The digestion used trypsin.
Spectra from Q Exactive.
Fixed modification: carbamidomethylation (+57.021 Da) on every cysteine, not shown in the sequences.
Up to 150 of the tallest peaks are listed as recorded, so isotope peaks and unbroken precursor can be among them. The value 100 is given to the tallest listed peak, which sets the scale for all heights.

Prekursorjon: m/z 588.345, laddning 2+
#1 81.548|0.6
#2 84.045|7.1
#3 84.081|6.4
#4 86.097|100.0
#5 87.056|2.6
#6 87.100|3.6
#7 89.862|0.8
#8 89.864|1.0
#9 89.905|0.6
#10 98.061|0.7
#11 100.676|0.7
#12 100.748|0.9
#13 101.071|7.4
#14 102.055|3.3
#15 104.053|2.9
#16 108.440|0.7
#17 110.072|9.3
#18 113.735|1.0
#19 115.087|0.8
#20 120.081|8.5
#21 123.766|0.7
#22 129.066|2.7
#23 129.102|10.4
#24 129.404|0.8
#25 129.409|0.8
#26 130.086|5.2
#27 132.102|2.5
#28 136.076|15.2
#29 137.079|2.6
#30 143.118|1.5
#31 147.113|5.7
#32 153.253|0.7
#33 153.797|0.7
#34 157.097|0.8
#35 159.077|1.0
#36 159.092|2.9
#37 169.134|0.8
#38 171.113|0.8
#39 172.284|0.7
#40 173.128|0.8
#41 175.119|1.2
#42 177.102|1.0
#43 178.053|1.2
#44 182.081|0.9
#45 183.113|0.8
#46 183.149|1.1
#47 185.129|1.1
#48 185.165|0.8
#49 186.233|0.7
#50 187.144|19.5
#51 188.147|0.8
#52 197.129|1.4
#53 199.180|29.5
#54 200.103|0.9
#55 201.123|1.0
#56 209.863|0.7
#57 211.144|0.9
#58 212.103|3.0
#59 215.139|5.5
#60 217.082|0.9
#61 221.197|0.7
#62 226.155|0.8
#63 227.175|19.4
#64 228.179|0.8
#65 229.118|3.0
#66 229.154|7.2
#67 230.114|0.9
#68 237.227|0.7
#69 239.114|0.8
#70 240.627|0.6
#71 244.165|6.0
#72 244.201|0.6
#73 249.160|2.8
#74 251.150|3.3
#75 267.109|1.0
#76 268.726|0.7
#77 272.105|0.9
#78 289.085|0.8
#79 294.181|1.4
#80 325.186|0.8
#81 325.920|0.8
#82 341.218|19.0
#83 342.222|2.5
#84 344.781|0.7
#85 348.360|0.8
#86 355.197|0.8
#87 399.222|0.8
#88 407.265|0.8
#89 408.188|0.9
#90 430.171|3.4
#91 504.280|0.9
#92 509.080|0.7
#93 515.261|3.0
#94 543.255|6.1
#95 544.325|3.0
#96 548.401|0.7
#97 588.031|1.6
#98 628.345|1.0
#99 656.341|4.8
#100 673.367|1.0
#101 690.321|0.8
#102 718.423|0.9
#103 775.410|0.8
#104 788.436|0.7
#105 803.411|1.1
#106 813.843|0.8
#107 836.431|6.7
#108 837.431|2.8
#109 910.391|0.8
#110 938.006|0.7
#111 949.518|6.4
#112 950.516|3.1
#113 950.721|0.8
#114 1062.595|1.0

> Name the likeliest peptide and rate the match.
ILIYEHLFK [secure]

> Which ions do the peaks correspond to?
- 84.045: imm(E-H2O)
- 84.081: imm(K-NH3)
- 86.097: imm(L/I)
- 87.100: imm(L/I) isotope
- 102.055: imm(E)
- 110.072: imm(H)
- 120.081: imm(F)
- 129.102: y(1)-H2O
- 130.086: y(1)-NH3
- 136.076: imm(Y)
- 137.079: imm(Y) isotope
- 147.113: y(1)
- 199.180: a(2)
- 227.175: b(2)
- 228.179: b(2) isotope
- 239.114: internal EH-CO
- 251.150: internal HL
- 267.109: internal EH
- 294.181: y(2)
- 407.265: y(3)
- 430.171: internal YEH
- 543.255: internal IYEH
- 544.325: y(4)
- 656.341: y(5)-NH3
- 673.367: y(5)
- 836.431: y(6)
- 837.431: y(6) isotope
- 949.518: y(7)
- 950.516: y(7) isotope
- 1062.595: y(8)

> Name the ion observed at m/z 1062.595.
The identity of the m/z 1062.595 peak is y(8): the last 8 residues (LIYEHLFK), charge 1+.